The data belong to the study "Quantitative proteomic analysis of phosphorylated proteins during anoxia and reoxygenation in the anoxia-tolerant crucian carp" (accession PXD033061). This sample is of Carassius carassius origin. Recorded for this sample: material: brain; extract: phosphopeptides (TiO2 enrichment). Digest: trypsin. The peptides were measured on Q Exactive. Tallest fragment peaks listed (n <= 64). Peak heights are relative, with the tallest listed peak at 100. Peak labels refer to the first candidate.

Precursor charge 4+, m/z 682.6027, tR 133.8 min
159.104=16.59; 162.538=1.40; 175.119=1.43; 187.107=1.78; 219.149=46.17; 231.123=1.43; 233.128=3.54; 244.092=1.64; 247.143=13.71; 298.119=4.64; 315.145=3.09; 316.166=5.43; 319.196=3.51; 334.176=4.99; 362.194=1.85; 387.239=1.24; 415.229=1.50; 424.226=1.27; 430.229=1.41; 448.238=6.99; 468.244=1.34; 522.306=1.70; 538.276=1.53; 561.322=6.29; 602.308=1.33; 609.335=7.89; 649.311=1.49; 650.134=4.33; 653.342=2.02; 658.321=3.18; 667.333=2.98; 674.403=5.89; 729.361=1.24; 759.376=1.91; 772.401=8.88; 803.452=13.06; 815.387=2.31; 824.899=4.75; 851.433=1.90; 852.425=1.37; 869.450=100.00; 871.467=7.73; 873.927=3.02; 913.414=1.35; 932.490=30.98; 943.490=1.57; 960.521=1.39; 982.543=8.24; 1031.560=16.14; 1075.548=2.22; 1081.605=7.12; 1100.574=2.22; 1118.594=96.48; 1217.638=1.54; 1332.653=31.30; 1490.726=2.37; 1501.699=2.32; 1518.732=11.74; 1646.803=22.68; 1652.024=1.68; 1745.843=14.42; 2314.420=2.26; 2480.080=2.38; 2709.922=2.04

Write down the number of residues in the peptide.
Residue count: 22.

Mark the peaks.
175.119 (y1 +R), 522.306 (y4 +SLF), 609.335 (y5 +S), 772.401 (y6 +Y), 869.450 (y7 +P), 982.543 (y8 +L), 1081.605 (y9 +V), 424.226 (b7^2), 960.521 (b8 +I), 1075.548 (b9 +D), 538.276 (b9^2), 602.308 (b10^2 +Q), 1332.653 (b11 +E), 1518.732 (b12 +W), 1646.803 (b13 +Q), 1745.843 (b14 +V), 851.433 (y7-18), 852.425 (y7-17), 362.194 (b3-18), 943.490 (b8-17), 658.321 (b11-17^2), 1501.699 (b12-17), 815.387 (b13-17^2), 244.092 (DQ internal), 315.145 (WQ internal), 468.244 (PQEL internal)

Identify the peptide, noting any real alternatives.
1. NKHPQELIDQEWQVLPYSSLFR [very high]